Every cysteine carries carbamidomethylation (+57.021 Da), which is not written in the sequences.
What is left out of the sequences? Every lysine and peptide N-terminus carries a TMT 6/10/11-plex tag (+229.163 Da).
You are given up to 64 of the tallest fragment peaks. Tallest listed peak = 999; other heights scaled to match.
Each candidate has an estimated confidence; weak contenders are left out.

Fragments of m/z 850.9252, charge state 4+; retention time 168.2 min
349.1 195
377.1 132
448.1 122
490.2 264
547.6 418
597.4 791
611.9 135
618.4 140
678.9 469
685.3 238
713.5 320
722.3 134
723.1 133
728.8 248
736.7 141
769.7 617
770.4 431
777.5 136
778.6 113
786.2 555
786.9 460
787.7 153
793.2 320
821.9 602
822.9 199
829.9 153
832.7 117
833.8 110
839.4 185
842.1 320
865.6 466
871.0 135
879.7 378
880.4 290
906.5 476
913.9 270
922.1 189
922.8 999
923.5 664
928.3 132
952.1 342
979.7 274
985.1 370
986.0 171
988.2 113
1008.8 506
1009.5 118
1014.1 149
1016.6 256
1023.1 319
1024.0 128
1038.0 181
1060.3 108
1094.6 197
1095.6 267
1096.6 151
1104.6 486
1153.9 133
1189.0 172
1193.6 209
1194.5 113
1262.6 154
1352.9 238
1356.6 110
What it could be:
  FLPYESQVYSLDSADSFQSFYSPHK - 0.99
Modifications: only the fixed ones | Formula: C153[13C]8H228N32[15N]2O47 | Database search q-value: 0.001 | Source protein: Syntaxin-binding protein 1 (STXBP1, P61764) | Protein positions: 137-161 | Taxon: Homo sapiens | Order not shown by the fragments: P3-Q7, A14-S16, Q18-Y21, S22-K25
Peak labels:
349.1 195 a(1) or y(4)^2
377.1 132 b(1)
448.1 122 none
490.2 264 b(2)
547.6 418 none
597.4 791 none
611.9 135 y(8)^2
618.4 140 none
678.9 469 none
685.3 238 y(9)^2
713.5 320 none
722.3 134 none
723.1 133 none
728.8 248 none
736.7 141 none
769.7 617 y(18)^3
770.4 431 none
777.5 136 none
778.6 113 none
786.2 555 none
786.9 460 none
787.7 153 none
793.2 320 none
821.9 602 y(12)^2
822.9 199 none
829.9 153 none
832.7 117 none
833.8 110 none
839.4 185 none
842.1 320 none
865.6 466 y(13)^2
871.0 135 b(13)-18^2
879.7 378 b(5) or b(13)^2
880.4 290 none
906.5 476 b(14)-18^2
913.9 270 none
922.1 189 none
922.8 999 y(14)^2
923.5 664 none
928.3 132 none
952.1 342 none
979.7 274 y(15)^2
985.1 370 none
986.0 171 none
988.2 113 none
1008.8 506 y(24)^3
1009.5 118 none
1014.1 149 y(16)-18^2
1016.6 256 b(16)^2
1023.1 319 y(16)^2
1024.0 128 none
1038.0 181 none
1060.3 108 none
1094.6 197 y(7) or b(7)
1095.6 267 none
1096.6 151 none
1104.6 486 y(17)^2
1153.9 133 y(18)^2 or b(18)^2
1189.0 172 none
1193.6 209 b(8)
1194.5 113 b(8) M+1
1262.6 154 none
1352.9 238 b(21)^2
1356.6 110 b(9)

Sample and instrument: Species sampled: Homo sapiens. Protease for the digest: trypsin. Setup: Orbitrap Fusion, CID. Expect fragment mass errors of up to 0.5 m/z.